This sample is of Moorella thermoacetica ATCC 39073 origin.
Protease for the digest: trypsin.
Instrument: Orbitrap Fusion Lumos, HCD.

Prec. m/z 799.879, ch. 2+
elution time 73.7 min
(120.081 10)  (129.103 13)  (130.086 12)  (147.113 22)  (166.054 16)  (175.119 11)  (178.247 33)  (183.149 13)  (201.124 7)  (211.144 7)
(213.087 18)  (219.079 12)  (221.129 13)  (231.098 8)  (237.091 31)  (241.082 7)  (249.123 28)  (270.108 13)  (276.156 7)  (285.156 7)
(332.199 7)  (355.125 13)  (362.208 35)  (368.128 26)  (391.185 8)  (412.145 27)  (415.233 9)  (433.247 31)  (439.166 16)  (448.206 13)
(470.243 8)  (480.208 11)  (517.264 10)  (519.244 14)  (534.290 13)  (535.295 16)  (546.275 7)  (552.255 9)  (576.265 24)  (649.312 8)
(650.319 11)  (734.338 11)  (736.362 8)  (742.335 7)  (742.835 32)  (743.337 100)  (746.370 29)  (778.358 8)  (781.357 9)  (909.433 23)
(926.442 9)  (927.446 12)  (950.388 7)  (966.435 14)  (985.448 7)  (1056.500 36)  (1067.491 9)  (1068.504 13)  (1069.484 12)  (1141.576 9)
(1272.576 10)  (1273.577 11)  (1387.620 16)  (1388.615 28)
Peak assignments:
| m/z | ion |
|---|---|
| 147.113 | y1+ |
| 276.156 | y2+ |
| 391.185 | y3+ |
| 448.206 | y4+ |
| 519.244 | y5+ |
| 576.265 | y6+ |
| 746.370 | y8+ |
| 909.433 | y9+ |
| 1056.500 | y10+ |
| 129.103 | y1-H2O+ |
| 130.086 | y1-NH3+ |
| 241.082 | b2-H2O+ |
| 355.125 | b3-H2O+ |
| 412.145 | b4-H2O+ |
| 231.098 | a2+ |
| 285.156 | int. NGI |
| 120.081 | imm(F) |
Call: EENGIFYGLGAGDEK - 0.90
Modifications: none; Intensity explained: 27%; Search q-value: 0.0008; Precursor neutral mass: 1597.743 Da; Order taken from the database: E1-I5, G8-L9